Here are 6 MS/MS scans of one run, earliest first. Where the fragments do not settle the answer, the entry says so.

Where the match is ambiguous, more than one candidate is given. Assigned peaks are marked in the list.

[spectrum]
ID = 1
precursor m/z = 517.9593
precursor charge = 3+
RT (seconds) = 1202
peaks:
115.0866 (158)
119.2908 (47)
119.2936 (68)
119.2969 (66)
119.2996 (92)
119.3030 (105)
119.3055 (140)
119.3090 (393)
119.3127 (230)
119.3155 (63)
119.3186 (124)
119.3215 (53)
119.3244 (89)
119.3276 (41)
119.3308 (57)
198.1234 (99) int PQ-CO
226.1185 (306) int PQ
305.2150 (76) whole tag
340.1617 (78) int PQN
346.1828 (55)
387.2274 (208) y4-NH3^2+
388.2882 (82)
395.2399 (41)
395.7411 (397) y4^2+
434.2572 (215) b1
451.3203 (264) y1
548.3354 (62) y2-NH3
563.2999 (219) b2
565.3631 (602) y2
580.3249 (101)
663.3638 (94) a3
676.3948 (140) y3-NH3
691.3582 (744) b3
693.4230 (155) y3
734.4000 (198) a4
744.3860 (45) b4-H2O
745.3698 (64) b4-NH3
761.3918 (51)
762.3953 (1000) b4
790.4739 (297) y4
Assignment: [+304.2071]-EEQAPQNK[+304.2071] (prob. 99%)

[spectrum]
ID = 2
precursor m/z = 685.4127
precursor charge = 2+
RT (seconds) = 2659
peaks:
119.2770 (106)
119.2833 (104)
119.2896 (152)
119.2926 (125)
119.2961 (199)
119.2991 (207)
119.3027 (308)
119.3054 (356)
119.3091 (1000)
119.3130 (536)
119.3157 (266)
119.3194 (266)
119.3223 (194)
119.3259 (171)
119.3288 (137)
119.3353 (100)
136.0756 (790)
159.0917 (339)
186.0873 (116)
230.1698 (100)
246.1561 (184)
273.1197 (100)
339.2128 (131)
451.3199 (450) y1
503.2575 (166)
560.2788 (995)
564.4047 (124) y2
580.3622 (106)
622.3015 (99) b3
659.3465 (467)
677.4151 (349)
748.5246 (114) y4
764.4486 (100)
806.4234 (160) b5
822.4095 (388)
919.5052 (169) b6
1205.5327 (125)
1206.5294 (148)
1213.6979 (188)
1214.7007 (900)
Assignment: [+304.2071]-SDDALLK[+304.2071] (prob. 75%)

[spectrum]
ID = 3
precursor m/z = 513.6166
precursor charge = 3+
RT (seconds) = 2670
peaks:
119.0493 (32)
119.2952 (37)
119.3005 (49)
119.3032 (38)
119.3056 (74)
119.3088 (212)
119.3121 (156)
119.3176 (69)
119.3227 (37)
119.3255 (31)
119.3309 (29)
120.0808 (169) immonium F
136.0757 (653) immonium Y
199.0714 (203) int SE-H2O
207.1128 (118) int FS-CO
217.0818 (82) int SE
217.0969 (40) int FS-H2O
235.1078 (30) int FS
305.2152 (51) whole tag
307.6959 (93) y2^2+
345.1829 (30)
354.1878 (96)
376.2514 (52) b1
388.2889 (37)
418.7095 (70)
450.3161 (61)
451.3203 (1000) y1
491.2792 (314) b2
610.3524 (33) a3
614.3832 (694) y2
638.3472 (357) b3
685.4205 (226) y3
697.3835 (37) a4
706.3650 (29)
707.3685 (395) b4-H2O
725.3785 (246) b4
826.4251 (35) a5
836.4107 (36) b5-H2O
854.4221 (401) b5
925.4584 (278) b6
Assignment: [+304.2071]-ADFSEAYK[+304.2071] (prob. 99%)

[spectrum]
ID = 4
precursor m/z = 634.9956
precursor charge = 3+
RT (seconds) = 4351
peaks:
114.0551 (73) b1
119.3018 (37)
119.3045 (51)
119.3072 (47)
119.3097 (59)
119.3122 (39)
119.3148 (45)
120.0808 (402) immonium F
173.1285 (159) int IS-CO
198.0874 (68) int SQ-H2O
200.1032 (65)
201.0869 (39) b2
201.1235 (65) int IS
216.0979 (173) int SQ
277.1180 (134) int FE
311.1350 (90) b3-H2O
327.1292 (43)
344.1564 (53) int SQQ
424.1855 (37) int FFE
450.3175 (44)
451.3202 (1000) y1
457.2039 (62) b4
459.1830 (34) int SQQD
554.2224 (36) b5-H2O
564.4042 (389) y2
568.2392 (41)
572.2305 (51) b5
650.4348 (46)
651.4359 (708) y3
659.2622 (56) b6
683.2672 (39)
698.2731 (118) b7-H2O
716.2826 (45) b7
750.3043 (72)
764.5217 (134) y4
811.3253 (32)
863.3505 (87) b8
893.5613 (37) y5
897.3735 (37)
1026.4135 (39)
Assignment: [+42.0106]-ASQQDSGFFEISIK[+304.2071] (prob. 99%)

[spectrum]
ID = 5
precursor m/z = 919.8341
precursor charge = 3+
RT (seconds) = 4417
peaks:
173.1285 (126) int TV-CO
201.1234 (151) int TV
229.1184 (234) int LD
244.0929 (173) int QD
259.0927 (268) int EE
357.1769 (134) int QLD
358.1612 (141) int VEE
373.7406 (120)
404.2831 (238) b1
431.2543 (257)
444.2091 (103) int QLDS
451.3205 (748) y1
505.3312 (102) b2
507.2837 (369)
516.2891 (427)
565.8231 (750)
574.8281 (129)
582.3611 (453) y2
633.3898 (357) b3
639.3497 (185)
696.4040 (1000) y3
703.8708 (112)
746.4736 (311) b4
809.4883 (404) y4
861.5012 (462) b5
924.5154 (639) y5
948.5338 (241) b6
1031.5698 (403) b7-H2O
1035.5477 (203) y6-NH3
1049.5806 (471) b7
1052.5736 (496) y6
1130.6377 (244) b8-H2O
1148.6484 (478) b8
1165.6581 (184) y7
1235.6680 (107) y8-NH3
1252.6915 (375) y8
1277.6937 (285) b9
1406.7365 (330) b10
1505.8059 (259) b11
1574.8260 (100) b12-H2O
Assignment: [+304.2071]-VTQLDSTVEEVSLQDINMK[+304.2071] (prob. 99%)

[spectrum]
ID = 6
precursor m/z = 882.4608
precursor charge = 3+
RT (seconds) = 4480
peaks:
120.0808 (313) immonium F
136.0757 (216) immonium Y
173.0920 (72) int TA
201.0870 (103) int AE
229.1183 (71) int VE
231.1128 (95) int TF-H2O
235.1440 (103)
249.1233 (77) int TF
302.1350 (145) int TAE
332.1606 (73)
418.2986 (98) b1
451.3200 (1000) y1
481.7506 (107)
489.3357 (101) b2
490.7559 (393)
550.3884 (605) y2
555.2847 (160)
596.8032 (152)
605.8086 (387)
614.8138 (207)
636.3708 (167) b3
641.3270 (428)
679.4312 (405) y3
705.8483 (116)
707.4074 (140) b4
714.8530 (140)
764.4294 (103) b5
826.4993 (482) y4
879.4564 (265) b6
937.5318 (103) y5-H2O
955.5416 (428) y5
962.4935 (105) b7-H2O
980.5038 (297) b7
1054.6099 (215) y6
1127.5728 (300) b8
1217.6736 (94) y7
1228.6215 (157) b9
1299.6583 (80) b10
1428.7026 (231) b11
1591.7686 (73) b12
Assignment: [+304.2071]-LAM[+15.9949]AGDTFTAEYVEFEVK[+304.2071] (prob. 99%)

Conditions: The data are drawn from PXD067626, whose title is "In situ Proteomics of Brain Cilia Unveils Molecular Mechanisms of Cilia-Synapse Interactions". Organism of origin: Mus musculus. Sample details: extract: streptavidin-enriched biotinylated proteins. The protease used was trypsin. MS/MS fragmentation: HCD.